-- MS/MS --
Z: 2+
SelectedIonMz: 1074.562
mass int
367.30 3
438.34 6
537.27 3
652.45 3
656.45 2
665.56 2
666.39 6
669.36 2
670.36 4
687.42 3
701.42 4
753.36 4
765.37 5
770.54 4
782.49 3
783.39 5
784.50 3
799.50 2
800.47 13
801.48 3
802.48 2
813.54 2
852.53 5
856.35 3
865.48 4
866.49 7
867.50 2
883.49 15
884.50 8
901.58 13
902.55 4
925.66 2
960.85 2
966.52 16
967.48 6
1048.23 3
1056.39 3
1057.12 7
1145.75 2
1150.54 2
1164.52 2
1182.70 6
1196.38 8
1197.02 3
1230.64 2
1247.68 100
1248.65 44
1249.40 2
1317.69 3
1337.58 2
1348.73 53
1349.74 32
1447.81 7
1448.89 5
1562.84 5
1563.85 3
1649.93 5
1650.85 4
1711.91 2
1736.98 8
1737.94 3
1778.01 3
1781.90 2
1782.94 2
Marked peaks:
ion	m/z
y3 +GYK	367.30
y4 +A	438.34
y5 +V	537.27
y6 +E	666.39
y7 +V	765.37
y8 +S	852.53
y9 +N	966.52
y12 +PAL	1247.68
y13 +T	1348.73
y14 +V	1447.81
y15 +D	1562.84
y16 +S	1649.93
y17 +S	1736.98
y18^2 +L	925.66
b7	701.42
b8 +V	800.47
b9 +T	901.58
b12 +PAL	1182.70
b18	1781.90
y12-NH3	1230.64
b8-H2O	782.49
b8-NH3	783.39
b9-H2O	883.49
b8-NH3 isotope	784.50
b8 isotope	801.48
b9 isotope	902.55
y9 isotope	967.48
y12 isotope	1248.65
y13 isotope	1349.74
y14 isotope	1448.89
y15 isotope	1563.85
y16 isotope	1650.85
y17 isotope	1737.94
b18 isotope	1782.94
Matches:
- INALSSDVTPALNSVEVAGYK: high, 99%
Modified residues: none
Molecular formula: C94H154N24O33
Calculated monoisotopic mass: 2147.1110 Da
Neutral mass: 2147.109 Da

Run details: Organism of origin: Magallana gigas. Sample details: material: gill mitochondria; extract: phosphoprotein-enriched mitochondrial proteins. Proteins were digested with trypsin. Fragment m/z values are accurate only to about 0.5.